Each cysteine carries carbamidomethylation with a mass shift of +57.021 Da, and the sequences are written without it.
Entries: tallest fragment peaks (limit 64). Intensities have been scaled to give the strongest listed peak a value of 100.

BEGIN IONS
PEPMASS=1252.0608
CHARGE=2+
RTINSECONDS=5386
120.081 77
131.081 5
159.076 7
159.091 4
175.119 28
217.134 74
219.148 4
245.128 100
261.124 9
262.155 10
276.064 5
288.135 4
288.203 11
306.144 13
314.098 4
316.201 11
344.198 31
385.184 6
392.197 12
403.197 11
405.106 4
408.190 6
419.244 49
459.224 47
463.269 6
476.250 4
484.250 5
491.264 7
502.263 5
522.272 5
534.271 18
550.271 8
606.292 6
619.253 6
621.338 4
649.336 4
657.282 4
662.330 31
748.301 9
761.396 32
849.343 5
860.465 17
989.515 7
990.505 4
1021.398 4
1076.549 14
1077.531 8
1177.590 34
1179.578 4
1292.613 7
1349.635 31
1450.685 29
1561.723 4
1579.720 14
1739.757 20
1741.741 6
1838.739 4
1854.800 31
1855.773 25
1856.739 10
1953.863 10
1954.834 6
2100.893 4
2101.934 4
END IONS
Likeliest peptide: SAFPFVDCETGDTSEVVQDMLR
Posterior probability: 99%
Mods: only the fixed ones | Mass error: +1.1 ppm | Share of listed intensity explained: 84% | Bond coverage: 20 of 21 | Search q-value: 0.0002 | Neutral mass: 2502.107 Da | Order taken from the database: S1-A2
Peak annotations:
F immonium	120.081
a2	131.081
b2	159.076
y1	175.119
internal FP-CO	217.134
internal FP	245.128
internal DC	276.064
b3-H2O	288.135
y2	288.203
b3	306.144
internal PFV	344.198
b4-H2O	385.184
internal FPF	392.197
b4	403.197
internal DCE	405.106
y3	419.244
internal PFVD	459.224
internal FPFV	491.264
a5	522.272
y4	534.271
b5	550.271
internal PFVDC	619.253
a6	621.338
b6	649.336
y5	662.330
internal PFVDCE	748.301
y6	761.396
y7	860.465
y8	989.515
y9	1076.549
y10	1177.590
y11	1292.613
y12	1349.635
y13	1450.685
y14-H2O	1561.723
y14	1579.720
y15	1739.757
y16	1854.800
y17	1953.863

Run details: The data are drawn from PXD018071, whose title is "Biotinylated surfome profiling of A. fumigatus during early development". Organism of origin: Aspergillus fumigatus CEA10. Sample conditions: strain: CEA10; extract: SDS buffer extract. Protease: trypsin. The instrument was Q Exactive HF.